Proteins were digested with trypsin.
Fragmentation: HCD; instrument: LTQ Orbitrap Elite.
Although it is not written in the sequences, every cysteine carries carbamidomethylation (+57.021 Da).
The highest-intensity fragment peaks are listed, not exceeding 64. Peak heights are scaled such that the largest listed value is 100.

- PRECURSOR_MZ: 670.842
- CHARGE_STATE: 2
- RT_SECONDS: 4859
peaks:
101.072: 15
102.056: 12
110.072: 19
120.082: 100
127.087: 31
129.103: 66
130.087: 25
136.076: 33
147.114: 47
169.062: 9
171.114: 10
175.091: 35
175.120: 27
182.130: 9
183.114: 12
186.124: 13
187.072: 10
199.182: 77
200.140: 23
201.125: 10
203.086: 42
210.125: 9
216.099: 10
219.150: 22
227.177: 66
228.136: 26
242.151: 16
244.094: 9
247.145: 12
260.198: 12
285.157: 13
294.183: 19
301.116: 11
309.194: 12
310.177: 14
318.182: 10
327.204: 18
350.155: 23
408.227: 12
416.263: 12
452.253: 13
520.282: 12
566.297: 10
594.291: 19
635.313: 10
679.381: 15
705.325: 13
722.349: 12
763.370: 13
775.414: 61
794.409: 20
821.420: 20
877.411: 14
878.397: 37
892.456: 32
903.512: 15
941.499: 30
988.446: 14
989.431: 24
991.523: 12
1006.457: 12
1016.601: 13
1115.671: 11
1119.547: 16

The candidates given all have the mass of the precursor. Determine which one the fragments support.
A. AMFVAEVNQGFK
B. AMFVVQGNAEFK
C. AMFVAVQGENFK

Candidate C.

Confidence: 0.99
Fragment assignments:
101.072 imm(Q)
102.056 imm(E)
120.082 imm(F)
129.103 y1-H2O
130.087 y1-NH3
147.114 y1
175.091 a2
203.086 b2
285.157 int(VQG)
294.183 y2
301.116 int(GEN)
318.182 int(FVA)
350.155 b3
408.227 y3
594.291 y5
705.325 y6-NH3
722.349 y6
821.420 y7
892.456 y8
991.523 y9